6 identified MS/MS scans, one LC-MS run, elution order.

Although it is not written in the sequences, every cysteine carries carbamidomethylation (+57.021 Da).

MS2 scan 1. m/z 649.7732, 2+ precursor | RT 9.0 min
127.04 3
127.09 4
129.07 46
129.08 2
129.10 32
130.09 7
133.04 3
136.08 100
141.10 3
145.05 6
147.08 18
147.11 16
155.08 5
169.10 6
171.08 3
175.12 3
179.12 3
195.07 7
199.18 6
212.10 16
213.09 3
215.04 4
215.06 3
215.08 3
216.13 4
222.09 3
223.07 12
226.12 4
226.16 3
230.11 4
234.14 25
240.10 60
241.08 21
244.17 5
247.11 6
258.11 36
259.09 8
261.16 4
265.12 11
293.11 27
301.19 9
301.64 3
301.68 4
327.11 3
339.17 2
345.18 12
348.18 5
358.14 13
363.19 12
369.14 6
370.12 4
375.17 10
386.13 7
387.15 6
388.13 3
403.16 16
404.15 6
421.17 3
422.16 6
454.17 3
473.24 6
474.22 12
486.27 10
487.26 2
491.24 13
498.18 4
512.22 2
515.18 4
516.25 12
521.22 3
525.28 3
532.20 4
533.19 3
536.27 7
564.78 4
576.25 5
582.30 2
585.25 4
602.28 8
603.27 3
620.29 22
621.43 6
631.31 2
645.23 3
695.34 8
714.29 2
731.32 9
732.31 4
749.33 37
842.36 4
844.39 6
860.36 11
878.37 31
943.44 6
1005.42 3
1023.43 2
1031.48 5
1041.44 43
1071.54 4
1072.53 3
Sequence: EQYEEEQESK, 99%
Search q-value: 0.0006 | Species: Mus musculus | Measured neutral mass: 1297.532 Da | Order taken from the database: none
What each peak is: 136.08 (imm. Y), 240.10 (b2-H2O), 1041.44 (y8), 749.33 (y6), 258.11 (b2), 129.10 (y1-H2O), 878.37 (y7), 293.11 (int. YE), 234.14 (y2), 620.29 (y5), 241.08 (b2-NH3), 403.16 (b3-H2O), 147.11 (y1), 491.24 (y4), 474.22 (y4-NH3), 345.18 (y3-H2O), 363.19 (y3), 860.36 (y7-H2O), 265.12 (int. YE-CO), 375.17 (y6²⁺), 731.32 (y6-H2O), 602.28 (y5-H2O), 130.09 (y1-NH3), 422.16 (int. YEE), 473.24 (y4-H2O), 576.25 (y9-H2O²⁺), 585.25 (y9²⁺), 216.13 (y2-H2O), 230.11 (a2), 732.31 (y6-NH3), 532.20 (b4-H2O), 370.12 (int. EEE-H2O), 521.22 (y8²⁺), 388.13 (int. EEE), 533.19 (b4-NH3), 421.17 (b3), 1023.43 (y8-H2O), 512.22 (y8-H2O²⁺)

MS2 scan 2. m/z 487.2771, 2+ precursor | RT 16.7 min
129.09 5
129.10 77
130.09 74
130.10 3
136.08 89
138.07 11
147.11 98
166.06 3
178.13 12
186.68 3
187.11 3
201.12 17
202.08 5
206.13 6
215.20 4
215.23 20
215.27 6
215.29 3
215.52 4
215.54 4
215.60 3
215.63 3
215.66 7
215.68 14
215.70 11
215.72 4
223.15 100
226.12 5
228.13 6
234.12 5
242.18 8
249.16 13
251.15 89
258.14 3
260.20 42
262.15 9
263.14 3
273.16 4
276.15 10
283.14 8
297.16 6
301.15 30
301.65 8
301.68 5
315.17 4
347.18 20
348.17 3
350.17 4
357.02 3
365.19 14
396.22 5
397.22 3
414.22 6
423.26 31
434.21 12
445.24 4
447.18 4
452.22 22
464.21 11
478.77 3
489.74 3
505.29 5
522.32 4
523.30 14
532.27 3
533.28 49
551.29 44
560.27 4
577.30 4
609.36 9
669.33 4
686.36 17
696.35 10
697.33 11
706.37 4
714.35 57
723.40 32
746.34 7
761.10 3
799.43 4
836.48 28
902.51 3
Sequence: HLNSVYLK, 99%
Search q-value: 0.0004 | Species: Mus musculus | Measured neutral mass: 972.540 Da | Order taken from the database: none
What each peak is: 223.15 (a2), 147.11 (y1), 136.08 (imm. Y), 251.15 (b2), 129.10 (y1-H2O), 130.09 (y1-NH3), 714.35 (b6), 533.28 (b5-H2O), 551.29 (b5), 260.20 (y2), 723.40 (y6), 423.26 (y3), 301.15 (int. NSV), 836.48 (y7), 452.22 (b4), 347.18 (b3-H2O), 686.36 (a6), 523.30 (a5), 365.19 (b3), 434.21 (b4-H2O), 464.21 (int. NSVY), 697.33 (b6-NH3), 696.35 (b6-H2O), 276.15 (b5²⁺), 609.36 (y5), 242.18 (y2-H2O), 283.14 (int. NSV-H2O), 297.16 (int. LNS-H2O), 414.22 (b7²⁺), 228.13 (int. LN), 202.08 (int. NS), 522.32 (y4), 706.37 (y6-NH3), 315.17 (int. LNS), 350.17 (int. SVY), 130.10 (y1-H2O 13C), 478.77 (prec-NH3²⁺), 263.14 (int. VY), 187.11 (int. SV)

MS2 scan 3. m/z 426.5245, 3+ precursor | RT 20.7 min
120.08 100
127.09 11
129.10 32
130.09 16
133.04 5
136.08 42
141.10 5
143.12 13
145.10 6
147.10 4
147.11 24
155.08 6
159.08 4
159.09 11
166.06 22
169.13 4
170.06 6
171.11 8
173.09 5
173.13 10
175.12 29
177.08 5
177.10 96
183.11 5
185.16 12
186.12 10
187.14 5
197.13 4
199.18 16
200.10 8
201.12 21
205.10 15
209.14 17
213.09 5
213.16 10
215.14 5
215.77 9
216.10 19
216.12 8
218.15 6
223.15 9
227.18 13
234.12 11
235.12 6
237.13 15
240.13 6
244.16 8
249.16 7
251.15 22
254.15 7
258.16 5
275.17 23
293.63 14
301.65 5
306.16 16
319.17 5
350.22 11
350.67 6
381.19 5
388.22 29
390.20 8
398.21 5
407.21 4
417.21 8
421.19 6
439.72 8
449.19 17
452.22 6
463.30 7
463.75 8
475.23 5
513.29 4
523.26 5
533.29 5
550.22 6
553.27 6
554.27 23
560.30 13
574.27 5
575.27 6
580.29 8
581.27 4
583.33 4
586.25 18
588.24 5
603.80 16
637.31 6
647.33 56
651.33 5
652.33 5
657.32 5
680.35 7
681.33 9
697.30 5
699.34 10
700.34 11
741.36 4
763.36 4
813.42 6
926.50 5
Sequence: HVGSAEFEDMR, 99%
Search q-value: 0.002 | Species: Mus musculus | Measured neutral mass: 1276.552 Da | Order taken from the database: H1-V2, G3-S4
What each peak is: 120.08 (imm. F), 175.12 (y1), 449.19 (y7²⁺), 209.14 (a2), 306.16 (y2), 237.13 (b2), 452.22 (b5), 550.22 (y4), 421.19 (y3), 553.27 (a6), 381.19 (b4), 697.30 (y5), 581.27 (b6)
Further peaks fit a co-eluting peptide: IHVLILHNCR, charge 3, m/z 425.58; its peaks: 251.15 (b2), 350.22 (b3), 463.30 (b4), 586.25 (y4), 699.34 (y5)

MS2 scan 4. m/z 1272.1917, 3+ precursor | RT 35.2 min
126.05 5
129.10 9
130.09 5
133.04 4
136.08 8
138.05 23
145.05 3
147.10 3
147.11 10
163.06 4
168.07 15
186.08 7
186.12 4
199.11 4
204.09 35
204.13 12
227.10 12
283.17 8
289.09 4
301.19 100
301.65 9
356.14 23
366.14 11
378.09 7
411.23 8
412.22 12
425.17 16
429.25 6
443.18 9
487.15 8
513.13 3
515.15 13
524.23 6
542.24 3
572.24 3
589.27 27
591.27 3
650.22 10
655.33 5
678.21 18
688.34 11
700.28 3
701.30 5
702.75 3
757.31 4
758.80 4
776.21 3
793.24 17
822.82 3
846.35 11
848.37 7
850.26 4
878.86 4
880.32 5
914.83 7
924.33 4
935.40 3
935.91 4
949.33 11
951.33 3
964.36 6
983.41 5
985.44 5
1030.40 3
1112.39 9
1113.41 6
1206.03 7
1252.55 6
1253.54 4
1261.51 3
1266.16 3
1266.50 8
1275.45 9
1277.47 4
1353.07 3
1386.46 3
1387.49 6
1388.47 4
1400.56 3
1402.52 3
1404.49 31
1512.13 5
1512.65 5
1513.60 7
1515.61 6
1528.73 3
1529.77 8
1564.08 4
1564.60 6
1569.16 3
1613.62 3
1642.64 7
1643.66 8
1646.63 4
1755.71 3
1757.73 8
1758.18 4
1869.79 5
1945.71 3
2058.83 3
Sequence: CGCHYNGVYYEPEESVLIENCQQHCVCQPGK, 90%
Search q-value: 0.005 | Species: Mus musculus | Measured neutral mass: 3813.553 Da | Order taken from the database: C1-C3, N6-L17, I18-E19, C21-Q23
What each peak is: 301.19 (y3), 589.27 (y5), 356.14 (int. EPE), 678.21 (b5), 515.15 (b4), 204.13 (y2), 412.22 (y4-NH3), 688.34 (y6), 650.22 (a5), 147.11 (y1), 129.10 (y1-H2O), 443.18 (int. PEES), 136.08 (imm. Y), 283.17 (y3-H2O), 1757.73 (y14), 411.23 (y4-H2O), 1266.50 (prec-NH3³⁺), 487.15 (a4), 848.37 (y7), 378.09 (b3), 914.83 (b15-NH3²⁺), 429.25 (y4), 964.36 (b16-NH3²⁺), 1515.61 (y12), 701.30 (y11²⁺), 985.44 (y8), 655.33 (int. PEESVL), 130.09 (y1-NH3), 186.12 (y2-H2O), 133.04 (a1), 572.24 (y5-NH3), 542.24 (int. PEESV)

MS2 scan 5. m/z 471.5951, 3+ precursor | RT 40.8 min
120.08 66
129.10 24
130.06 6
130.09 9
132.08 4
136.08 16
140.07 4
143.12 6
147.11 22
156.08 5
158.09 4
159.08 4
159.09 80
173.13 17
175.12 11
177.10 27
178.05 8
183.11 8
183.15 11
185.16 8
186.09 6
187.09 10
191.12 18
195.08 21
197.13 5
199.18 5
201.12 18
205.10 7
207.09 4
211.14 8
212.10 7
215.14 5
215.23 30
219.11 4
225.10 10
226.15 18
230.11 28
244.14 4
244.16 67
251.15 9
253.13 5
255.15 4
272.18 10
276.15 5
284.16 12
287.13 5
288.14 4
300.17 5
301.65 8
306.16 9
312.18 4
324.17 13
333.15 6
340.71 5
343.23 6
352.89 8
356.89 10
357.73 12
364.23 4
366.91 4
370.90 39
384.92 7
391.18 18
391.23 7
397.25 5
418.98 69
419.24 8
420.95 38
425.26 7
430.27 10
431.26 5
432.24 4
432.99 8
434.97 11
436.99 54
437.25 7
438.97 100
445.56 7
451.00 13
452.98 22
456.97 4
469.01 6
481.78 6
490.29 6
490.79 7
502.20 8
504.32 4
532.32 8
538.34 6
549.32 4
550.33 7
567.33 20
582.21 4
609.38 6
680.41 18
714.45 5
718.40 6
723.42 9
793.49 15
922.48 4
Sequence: TQGFWLIHSVPK, 99%
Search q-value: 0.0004 | Species: Mus musculus | Measured neutral mass: 1411.763 Da | Order taken from the database: T1-Q2
What each peak is: 159.09 (imm. W), 244.16 (y2), 120.08 (imm. F), 230.11 (b2), 129.10 (y1-H2O), 147.11 (y1), 567.33 (y5), 680.41 (y6), 226.15 (y2-H2O), 391.18 (int. GFW), 793.49 (y7), 324.17 (int. HSV), 284.16 (y5²⁺), 430.27 (y4), 306.16 (int. HSV-H2O), 130.09 (y1-NH3), 212.10 (b2-H2O), 437.25 (int. IHSV), 333.15 (int. QGF), 343.23 (y3), 490.29 (y8²⁺), 481.78 (y8-NH3²⁺), 397.25 (y7²⁺), 287.13 (b3), 340.71 (y6²⁺), 364.23 (int. LIH), 549.32 (y5-H2O)

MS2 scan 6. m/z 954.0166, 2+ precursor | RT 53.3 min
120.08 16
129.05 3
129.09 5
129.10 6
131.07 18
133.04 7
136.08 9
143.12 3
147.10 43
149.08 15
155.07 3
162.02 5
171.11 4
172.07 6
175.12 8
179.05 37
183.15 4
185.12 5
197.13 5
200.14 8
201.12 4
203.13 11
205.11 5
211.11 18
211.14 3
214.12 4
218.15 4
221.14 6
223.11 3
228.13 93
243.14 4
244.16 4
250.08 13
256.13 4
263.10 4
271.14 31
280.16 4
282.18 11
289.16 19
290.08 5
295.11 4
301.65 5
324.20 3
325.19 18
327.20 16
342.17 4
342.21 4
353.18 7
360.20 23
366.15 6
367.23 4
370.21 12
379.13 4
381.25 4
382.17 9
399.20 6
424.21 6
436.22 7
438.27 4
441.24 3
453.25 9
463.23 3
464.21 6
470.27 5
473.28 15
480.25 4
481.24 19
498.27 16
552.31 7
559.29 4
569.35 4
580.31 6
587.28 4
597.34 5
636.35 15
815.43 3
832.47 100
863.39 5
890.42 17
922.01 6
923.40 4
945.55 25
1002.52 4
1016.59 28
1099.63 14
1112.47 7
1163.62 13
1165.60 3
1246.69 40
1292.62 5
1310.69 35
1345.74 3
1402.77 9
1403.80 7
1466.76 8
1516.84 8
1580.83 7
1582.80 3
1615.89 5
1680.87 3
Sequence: VQVNGVFM(ox)ALPVYLAGGR, 99%
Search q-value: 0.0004 | Species: Mus musculus | Measured neutral mass: 1906.019 Da | Order taken from the database: V1-Q2, P11-V12
What each peak is: 832.47 (y8), 228.13 (b2), 1246.69 (y12-CH4SO), 1310.69 (y12), 271.14 (int. VNG), 1016.59 (y10), 945.55 (y9), 360.20 (y4), 481.24 (b5-NH3), 289.16 (y3), 211.11 (b2-NH3), 120.08 (imm. F), 327.20 (b3), 498.27 (b5), 636.35 (y6), 473.28 (y5), 1099.63 (y11-CH4SO), 1163.62 (y11), 370.21 (int. VNGV), 282.18 (int. ALP), 136.08 (imm. Y), 175.12 (y1), 200.14 (a2), 1580.83 (y15), 580.31 (b6-NH3), 399.20 (int. QVNG), 366.15 (int. FM(ox)A), 922.01 (prec-CH4SO²⁺), 172.07 (int. NG), 1615.89 (y16-CH4SO), 197.13 (int. PV), 470.27 (a5), 381.25 (int. ALPV), 214.12 (int. VN), 295.11 (int. FM(ox)), 480.25 (b5-H2O), 183.15 (int. LP-CO), 211.14 (int. LP), 441.24 (b4)

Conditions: Sample: Mus musculus. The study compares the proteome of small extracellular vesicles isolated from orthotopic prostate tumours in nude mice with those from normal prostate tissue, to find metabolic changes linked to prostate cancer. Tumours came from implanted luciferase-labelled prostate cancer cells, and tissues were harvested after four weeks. Sample details: material: prostate tissue small extracellular vesicles; extract: ultracentrifugation with iodixanol density cushion. The proteins were cleaved with trypsin. For these measurements the instrument was Q Exactive HF and fragmentation was done by HCD.